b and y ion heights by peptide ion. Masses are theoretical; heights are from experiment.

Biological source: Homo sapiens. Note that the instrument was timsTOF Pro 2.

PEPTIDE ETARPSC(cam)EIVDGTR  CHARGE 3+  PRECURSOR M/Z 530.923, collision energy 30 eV
[
- 333.188 | 100 "y3"
- 448.215 | 73 "y4"
- 466.201 | 73 "b8++"
- 547.283 | 52 "y5"
- 555.289 | 37 "b5"
- 572.277 | 40 "b10++"
- 642.321 | 18 "b6"
- 645.317 | 57 "y11++"
- 660.367 | 44 "y6"
- 680.836 | 47 "y12++"
- 731.359 | 33 "y13++"
- 789.410 | 39 "y7"
- 802.351 | 50 "b7"
- 931.394 | 28 "b8"
- 949.441 | 30 "y8"
- 1036.473 | 26 "y9"
- 1044.478 | 37 "b9"
- 1133.526 | 31 "y10"
]

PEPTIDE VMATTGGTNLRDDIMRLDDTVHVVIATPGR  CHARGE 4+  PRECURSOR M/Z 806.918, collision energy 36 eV
[
- 329.193 | 18 "y3"
- 430.241 | 9 "y4"
- 475.283 | 94 "y9++"
- 501.278 | 65 "y5"
- 524.817 | 87 "y10++"
- 575.341 | 93 "y11++"
- 614.362 | 34 "y6"
- 713.430 | 70 "y7"
- 812.499 | 74 "y8"
- 949.558 | 27 "y9"
- 1004.536 | 59 "y18++"
- 1038.496 | 51 "b19++"
- 1089.020 | 78 "b20++"
- 1138.554 | 9 "b21++"
- 1207.084 | 54 "b22++"
- 1217.594 | 35 "b12"
- 1256.618 | 100 "b23++"
- 1332.621 | 78 "b13"
]

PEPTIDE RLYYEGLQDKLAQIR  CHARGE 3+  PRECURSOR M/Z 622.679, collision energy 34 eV
[
- 364.742 | 43 "y6++"
- 416.262 | 12 "y3"
- 433.256 | 34 "b3"
- 448.237 | 40 "b7++"
- 486.285 | 84 "y8++"
- 487.299 | 79 "y4"
- 542.827 | 47 "y9++"
- 596.319 | 57 "b4"
- 600.383 | 100 "y5"
- 690.370 | 53 "b11++"
- 717.391 | 56 "y12++"
- 725.362 | 35 "b5"
- 725.888 | 70 "b12++"
- 728.478 | 83 "y6"
- 782.383 | 74 "b6"
- 843.505 | 49 "y7"
- 846.459 | 61 "b14++"
- 895.467 | 66 "b7"
- 971.563 | 47 "y8"
- 1023.526 | 18 "b8"
- 1084.647 | 27 "y9"
- 1138.553 | 28 "b9"
- 1141.669 | 12 "y10"
- 1270.711 | 27 "y11"
]